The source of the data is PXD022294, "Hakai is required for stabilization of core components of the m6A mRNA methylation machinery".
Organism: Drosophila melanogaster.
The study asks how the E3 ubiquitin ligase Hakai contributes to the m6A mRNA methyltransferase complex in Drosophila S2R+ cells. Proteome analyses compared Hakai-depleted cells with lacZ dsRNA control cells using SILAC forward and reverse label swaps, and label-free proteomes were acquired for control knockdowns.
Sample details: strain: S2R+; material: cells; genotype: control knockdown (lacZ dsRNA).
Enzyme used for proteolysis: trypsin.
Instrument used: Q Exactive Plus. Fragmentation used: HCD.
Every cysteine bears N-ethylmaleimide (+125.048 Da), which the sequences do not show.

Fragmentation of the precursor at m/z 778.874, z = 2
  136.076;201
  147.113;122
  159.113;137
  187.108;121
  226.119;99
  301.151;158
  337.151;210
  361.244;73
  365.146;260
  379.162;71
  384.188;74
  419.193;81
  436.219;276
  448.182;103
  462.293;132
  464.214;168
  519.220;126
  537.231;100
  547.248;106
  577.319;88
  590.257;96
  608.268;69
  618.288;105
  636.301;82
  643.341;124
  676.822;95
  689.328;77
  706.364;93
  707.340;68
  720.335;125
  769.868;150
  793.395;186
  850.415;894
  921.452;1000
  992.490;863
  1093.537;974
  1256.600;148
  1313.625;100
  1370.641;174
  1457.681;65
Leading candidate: VSGGYTAAGSEDTTIK
Match probability: 0.99
Not ruled out: none found
PTMs: none
Molecular formula: C65H105N17O27
Intensity explained: 88%
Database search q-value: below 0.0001
Protein match: Chromosome transmission fidelity 4 (Ctf4, Q494K2)
Protein positions: 102-117
Species: Drosophila melanogaster
Observed mass: 1555.733 Da
Explained peaks:
  136.076;201 = Imm-Y
  147.113;122 = y1
  159.113;137 = a2
  187.108;121 = b2
  226.119;99 = b3-H2O
  301.151;158 = b4
  337.151;210 = ?
  361.244;73 = y3
  365.146;260 = internal SGGY
  379.162;71 = internal GGYT
  384.188;74 = ?
  419.193;81 = ?
  436.219;276 = a5
  448.182;103 = ?
  462.293;132 = y4
  464.214;168 = b5
  519.220;126 = ?
  537.231;100 = ?
  547.248;106 = b6-H2O
  577.319;88 = y5
  590.257;96 = ?
  608.268;69 = ?
  618.288;105 = b7-H2O
  636.301;82 = b7
  643.341;124 = ?
  676.822;95 = y14-H2O^2+
  689.328;77 = b8-H2O
  706.364;93 = y6
  707.340;68 = b8
  720.335;125 = y15-H2O^2+
  769.868;150 = p-H2O^2+
  793.395;186 = y7
  850.415;894 = y8
  921.452;1000 = y9
  992.490;863 = y10
  1093.537;974 = y11
  1256.600;148 = y12
  1313.625;100 = y13
  1370.641;174 = y14
  1457.681;65 = y15